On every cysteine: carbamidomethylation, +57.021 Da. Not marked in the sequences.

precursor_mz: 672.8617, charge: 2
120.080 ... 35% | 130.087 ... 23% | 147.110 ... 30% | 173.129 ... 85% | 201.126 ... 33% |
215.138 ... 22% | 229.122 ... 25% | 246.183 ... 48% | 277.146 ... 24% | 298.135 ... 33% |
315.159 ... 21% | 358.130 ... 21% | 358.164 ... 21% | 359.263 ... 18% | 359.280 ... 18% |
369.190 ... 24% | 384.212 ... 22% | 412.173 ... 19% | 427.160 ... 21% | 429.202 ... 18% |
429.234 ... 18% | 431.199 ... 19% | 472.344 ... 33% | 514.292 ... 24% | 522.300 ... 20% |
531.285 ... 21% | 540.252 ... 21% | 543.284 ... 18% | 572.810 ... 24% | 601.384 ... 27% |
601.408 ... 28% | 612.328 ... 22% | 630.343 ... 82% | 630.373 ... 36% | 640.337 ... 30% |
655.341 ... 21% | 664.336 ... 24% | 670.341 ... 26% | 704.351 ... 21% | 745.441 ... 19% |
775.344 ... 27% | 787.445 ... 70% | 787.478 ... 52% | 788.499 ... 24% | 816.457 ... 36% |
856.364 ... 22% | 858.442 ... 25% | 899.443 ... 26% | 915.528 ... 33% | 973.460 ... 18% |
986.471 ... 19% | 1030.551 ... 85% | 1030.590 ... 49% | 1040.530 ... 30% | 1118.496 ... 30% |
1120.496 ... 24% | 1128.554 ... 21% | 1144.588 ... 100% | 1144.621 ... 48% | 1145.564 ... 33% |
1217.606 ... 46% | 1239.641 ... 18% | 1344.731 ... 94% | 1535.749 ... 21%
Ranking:
1. SLNDQWELLVK 0.99
Modified residues: none
Chemical formula: C61H97N15O19
Calculated monoisotopic mass: 1343.7085 Da
Error: +0.2 ppm
Cleavages seen: 9 of 10
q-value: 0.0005
Protein's organism: Strongyloides stercoralis
Stretches of unproven order: S1-L2
Peak assignments: 130.087 y(1)-NH3, 147.110 y(1), 173.129 a(2), 201.126 b(2), 246.183 y(2), 298.135 b(3)-NH3, 359.263 y(3), 472.344 y(4), 540.252 b(5)-H2O, 572.810 y(9) 2+, 601.384 y(5), 664.336 p-NH3 2+, 787.478 y(6), 915.528 y(7), 986.471 b(8), 1030.551 y(8), 1144.588 y(9)

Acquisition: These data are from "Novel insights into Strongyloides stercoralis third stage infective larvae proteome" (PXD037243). Sample species: Strongyloides stercoralis. The sample: material: infective third-stage larvae (iL3); time: 3 days agar plate culture; extract: RapiGest SF in TEAB lysate, tryptic digest. Protein cleavage by trypsin. The instrument used was TripleTOF 5600.